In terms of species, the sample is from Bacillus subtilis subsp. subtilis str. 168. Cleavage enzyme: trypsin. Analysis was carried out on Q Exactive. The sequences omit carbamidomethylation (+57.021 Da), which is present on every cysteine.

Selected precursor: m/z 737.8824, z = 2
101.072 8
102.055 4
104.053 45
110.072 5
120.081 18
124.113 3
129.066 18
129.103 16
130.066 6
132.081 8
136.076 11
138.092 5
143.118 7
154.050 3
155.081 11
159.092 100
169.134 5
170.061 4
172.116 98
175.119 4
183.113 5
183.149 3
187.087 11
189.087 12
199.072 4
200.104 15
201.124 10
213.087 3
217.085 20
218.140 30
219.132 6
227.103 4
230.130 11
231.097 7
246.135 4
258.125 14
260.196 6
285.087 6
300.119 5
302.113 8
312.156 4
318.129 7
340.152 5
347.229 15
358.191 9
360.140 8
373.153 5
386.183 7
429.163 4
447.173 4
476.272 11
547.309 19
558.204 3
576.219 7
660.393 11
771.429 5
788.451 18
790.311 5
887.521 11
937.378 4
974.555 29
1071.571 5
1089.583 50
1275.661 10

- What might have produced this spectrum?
  GAAWN(deam)SVQIAESLK
How sure: confident

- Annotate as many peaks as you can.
  101.072	a2
102.055	immonium E
129.066	b2
129.103	y1-H2O
159.092	immonium W
183.113	int(SL-H2O)
200.104	b3
201.124	int(SL)
230.130	int(AW-CO)
258.125	int(AW)
260.196	y2
302.113	int(WN(deam))
347.229	y3
358.191	a4
373.153	int(AWN(deam))
386.183	b4
476.272	y4
547.309	y5
660.393	y6
771.429	y7-NH3
788.451	y7
887.521	y8
974.555	y9
1071.571	y10-H2O
1089.583	y10
1275.661	y11

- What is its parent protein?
  Aspartate-semialdehyde dehydrogenase (asd, Q04797), residues 328 to 341.

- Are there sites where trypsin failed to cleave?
  No.